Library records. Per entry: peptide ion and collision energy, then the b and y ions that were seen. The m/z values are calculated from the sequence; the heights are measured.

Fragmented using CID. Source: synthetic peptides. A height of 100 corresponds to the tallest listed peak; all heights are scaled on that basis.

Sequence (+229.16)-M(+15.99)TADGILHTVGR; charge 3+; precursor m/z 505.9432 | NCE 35
175.119	5	y1+
285.161	32	y5++
331.209	14	y3+
341.703	27	y6++
426.756	100	y8++
432.257	55	y4+
542.787	18	b8++
569.315	64	y5+
570.312	23	y11++
593.310	18	b9++
664.317	41	b4+
682.399	32	y6+
721.339	27	b5+
834.423	32	b6+
947.507	23	b7+

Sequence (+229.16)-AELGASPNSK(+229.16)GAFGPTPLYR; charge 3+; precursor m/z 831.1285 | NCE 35
301.207	12	b1+
338.182	3	y2+
373.713	1	y6++
402.224	8	y7++
430.250	44	b2+
451.266	2	y3+
543.334	21	b3+
548.319	22	y4+
600.355	18	b4+
649.367	3	y5+
671.393	26	b5+
707.409	25	b10++
718.417	10	y11++
735.919	22	b11++
746.420	17	y6+
758.425	45	b6+
761.933	18	y12++
771.438	76	b12++
803.441	71	y7+
818.954	3	y13++
844.972	28	b13++
867.480	77	y14++
873.483	54	b14++
910.996	35	y15++
922.009	4	b15++
946.515	13	y16++
950.509	50	y8+
969.520	13	b8+
972.533	37	b16++
975.026	80	y17++
1021.547	13	y9+
1031.568	100	y18++
1056.552	4	b9+
1077.602	33	b18++
1078.568	44	y10+
1096.089	54	y19++
1159.133	44	b19++
1435.826	1	y11+
1541.869	1	b12+
1688.937	1	b13+
1733.954	2	y14+
1820.986	1	y15+

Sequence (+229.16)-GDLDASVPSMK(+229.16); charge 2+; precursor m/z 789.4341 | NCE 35
287.192	1	b1+
376.276	10	y1+
402.219	22	b2+
507.316	5	y2+
515.303	6	b3+
532.286	2	y8++
594.348	4	y3+
630.330	73	b4+
691.401	100	y4+
701.367	15	b5+
877.501	12	y6+
887.467	31	b7+
948.539	51	y7+
1063.566	7	y8+
1071.552	3	b9+
1176.650	11	y9+
1202.592	2	b10+

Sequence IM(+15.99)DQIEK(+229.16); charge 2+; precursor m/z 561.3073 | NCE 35
261.127	13	b2+
376.154	47	b3+
431.248	2	y5++
504.212	32	b4+
505.318	100	y2+
617.296	35	b5+
618.402	49	y3+
746.339	21	b6+
861.488	60	y5+

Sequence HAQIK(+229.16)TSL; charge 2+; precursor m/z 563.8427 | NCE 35
209.103	45	b2+
320.182	9	y3+
337.162	9	b3+
339.223	2	y4++
395.765	3	y5++
404.256	62	b5++
450.246	27	b4+
454.779	39	b6++
459.795	5	y6++
495.313	8	y7++
498.295	100	b7++
677.440	46	y4+
790.524	40	y5+
918.582	92	y6+
989.619	22	y7+

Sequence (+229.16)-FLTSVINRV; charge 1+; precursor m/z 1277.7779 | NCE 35
377.239	8	b1+
388.230	1	y3+
490.323	19	b2+
501.314	5	y4+
591.370	28	b3+
600.383	5	y5+
678.402	53	b4+
687.415	10	y6+
777.471	88	b5+
788.462	7	y7+
890.555	87	b6+
901.547	9	y8+
1004.598	52	b7+
1160.699	100	b8+

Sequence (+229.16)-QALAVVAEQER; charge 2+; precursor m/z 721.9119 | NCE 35
304.162	3	y2+
316.654	3	y5++
358.229	38	b1+
429.266	37	b2+
432.220	30	y3+
451.241	4	y8++
507.783	12	y9++
542.350	45	b3+
543.301	21	y10++
561.263	12	y4+
613.387	47	b4+
632.300	25	y5+
712.456	100	b5+
731.368	18	y6+
811.524	40	b6+
830.437	30	y7+
882.561	30	b7+
901.474	41	y8+
1011.604	37	b8+
1014.558	34	y9+
1085.595	59	y10+
1139.662	7	b9+
1268.705	29	b10+

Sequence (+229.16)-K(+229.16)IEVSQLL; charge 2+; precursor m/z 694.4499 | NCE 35
464.815	10	b4++
508.331	9	b5++
559.345	9	y5+
572.361	100	b6++
587.428	4	b1+
628.903	74	b7++
700.512	1	b2+
829.555	5	b3+
928.623	5	b4+
1015.655	4	b5+
1143.714	3	b6+

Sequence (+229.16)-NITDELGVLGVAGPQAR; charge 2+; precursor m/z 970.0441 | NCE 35
344.213	25	b1+
457.297	17	b2+
471.267	7	y4+
484.288	1	y10++
512.799	4	y11++
528.289	19	y5+
558.345	11	b3+
599.326	25	y6+
673.372	100	b4+
691.375	2	y14++
698.394	10	y7+
741.899	2	y15++
755.416	40	y8+
798.441	6	y16++
802.414	41	b5+
868.500	53	y9+
915.498	31	b6+
972.520	16	b7+
1024.590	48	y11+
1071.588	56	b8+
1137.674	35	y12+
1184.672	30	b9+
1241.694	16	b10+
1266.716	94	y13+
1340.762	22	b11+
1381.743	18	y14+
1411.799	17	b12+
1468.821	8	b13+
1482.791	38	y15+
1595.875	73	y16+
1693.932	3	b15+
1764.969	8	b16+

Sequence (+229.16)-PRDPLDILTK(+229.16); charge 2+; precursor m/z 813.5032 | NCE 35
376.276	24	y1+
462.261	1	b6++
466.305	2	y6++
477.323	12	y2+
483.324	6	b2+
572.345	2	y8++
575.345	2	b8++
590.407	9	y3+
598.351	54	b3+
650.395	2	y9++
695.404	4	b4+
703.492	100	y4+
818.518	1	y5+
923.515	87	b6+
931.603	1	y6+
1028.655	55	y7+
1036.599	6	b7+
1143.682	7	y8+
1149.683	6	b8+
1250.731	7	b9+